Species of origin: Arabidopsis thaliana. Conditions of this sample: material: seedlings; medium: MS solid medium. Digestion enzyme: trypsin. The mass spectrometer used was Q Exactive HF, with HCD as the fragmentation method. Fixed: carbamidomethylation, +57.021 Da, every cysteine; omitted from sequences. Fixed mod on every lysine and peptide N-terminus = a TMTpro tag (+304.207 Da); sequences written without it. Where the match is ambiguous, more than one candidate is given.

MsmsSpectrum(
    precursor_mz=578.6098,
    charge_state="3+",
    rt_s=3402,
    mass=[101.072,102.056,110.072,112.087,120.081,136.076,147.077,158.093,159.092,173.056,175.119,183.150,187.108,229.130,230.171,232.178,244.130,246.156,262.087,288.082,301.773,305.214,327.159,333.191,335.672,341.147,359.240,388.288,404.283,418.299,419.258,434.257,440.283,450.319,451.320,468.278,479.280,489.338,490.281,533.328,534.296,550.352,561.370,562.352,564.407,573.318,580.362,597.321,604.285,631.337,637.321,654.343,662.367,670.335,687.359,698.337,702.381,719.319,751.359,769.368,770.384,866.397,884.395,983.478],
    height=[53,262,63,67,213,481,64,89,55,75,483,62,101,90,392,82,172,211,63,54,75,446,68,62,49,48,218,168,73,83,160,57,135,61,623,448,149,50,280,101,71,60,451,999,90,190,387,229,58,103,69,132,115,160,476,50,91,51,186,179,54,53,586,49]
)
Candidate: YEGDDVNM[Oxidation]MLAR
Confidence: 98%
Next best: none found
Formula: C66[13C]7H117N17[15N]2O25S2; Monoisotopic mass: 1732.8085 Da; Precursor error: -0.5 ppm; Backbone bonds with an ion: 11 of 11; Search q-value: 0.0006; Measured neutral mass: 1732.808 Da
Fragment annotation:
175.119 y1+
246.156 y2+
359.240 y3+
490.281 y4+
637.321 y5+
751.359 y6+
468.278 b1+
597.321 b2+
654.343 b3+
769.368 b4+
884.395 b5+
158.093 y1-NH3+
229.130 y2-NH3+
573.318 y5-CH4SO+
687.359 y6-CH4SO+
440.283 a1+
288.082 internal GDD
102.056 immonium E
112.087 immonium R-NH3
136.076 immonium Y
305.214 intact tag